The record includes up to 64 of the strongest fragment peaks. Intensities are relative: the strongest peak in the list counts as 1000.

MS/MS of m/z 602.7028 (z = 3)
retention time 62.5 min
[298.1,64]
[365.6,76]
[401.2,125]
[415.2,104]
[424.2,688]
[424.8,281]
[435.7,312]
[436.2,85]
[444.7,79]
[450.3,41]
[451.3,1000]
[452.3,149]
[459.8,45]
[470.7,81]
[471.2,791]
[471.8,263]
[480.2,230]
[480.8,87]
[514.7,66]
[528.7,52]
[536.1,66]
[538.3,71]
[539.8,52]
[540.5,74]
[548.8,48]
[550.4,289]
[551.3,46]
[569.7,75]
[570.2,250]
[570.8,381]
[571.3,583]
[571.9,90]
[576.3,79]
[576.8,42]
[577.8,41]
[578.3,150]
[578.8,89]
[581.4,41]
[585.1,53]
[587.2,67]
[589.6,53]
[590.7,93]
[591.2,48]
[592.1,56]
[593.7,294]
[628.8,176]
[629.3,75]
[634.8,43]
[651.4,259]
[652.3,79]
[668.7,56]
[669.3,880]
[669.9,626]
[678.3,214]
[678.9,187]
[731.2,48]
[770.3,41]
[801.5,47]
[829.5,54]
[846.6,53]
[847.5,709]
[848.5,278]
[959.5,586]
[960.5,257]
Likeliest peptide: [+304.2071]-GPTLGASAPVTVK[+304.2071] - 0.99
Modifications: a TMTpro tag on the N-terminus and a TMTpro tag on K13
Monoisotopic mass: 1805.0908 Da
Precursor error: -2.3 ppm
Explained intensity: 60%
Protein: E3 ubiquitin-protein ligase MSL2 (MSL2, Q9HCI7)
Location: 363-375
Precursor neutral mass: 1805.087 Da
Residues the ladder does not order: G1-A6
Peaks accounted for:
* 451.3 = y1
* 669.3 = b12-H2O^2
* 471.2 = b8-H2O^2
* 847.5 = y5
* 424.2 = y5^2
* 959.5 = b8
* 435.7 = b7-H2O^2
* 550.4 = y2
* 848.5 = y5 iso1
* 651.4 = y3
* 960.5 = b8 iso1
* 480.2 = b8^2
* 678.3 = b12^2
* 628.8 = b11^2
* 578.3 = b10^2
* 452.3 = y1 iso1
* 401.2 = b6^2
* 652.3 = y3 iso1
* 444.7 = b7^2
* 829.5 = y5-H2O
* 528.7 = b9^2
* 801.5 = b6
* 551.3 = y2 iso1
* 459.8 = y6^2

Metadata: The sample analysed here came from Homo sapiens. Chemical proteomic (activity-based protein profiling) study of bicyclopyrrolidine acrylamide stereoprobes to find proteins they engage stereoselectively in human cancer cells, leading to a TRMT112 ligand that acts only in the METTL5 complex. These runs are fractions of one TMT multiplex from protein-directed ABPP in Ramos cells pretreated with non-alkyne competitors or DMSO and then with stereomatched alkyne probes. Ramos cells treated with competitors (50 µM, 3 h) then alkyne probes (10 µM, 1 h); lysate click-conjugated to biotin-azide, streptavidin-enriched, on-bead trypsin digest, TMT labelled, fractionated; C18 nanoLC, Orbitrap MS3-based TMT quantification. Conditions of this sample: strain: Ramos; material: cells; extract: streptavidin enrichment of probe-labelled proteins (protein-directed ABPP); method: TMT multiplex, MS3, Orbitrap; multiplexed conditions: DMSO or competitors FWG-1A, FWG-1B, FWG-2A, FWG-2B (50 µM, 3 h) followed by alkyne probes FWG-3A, FWG-3B, FWG-4A, FWG-4B (10 µM, 1 h); fraction: 09. Enzymatic digestion was performed using trypsin. Peptide fragmentation: CID. Low-resolution MS/MS; allow 0.5 m/z on fragment masses.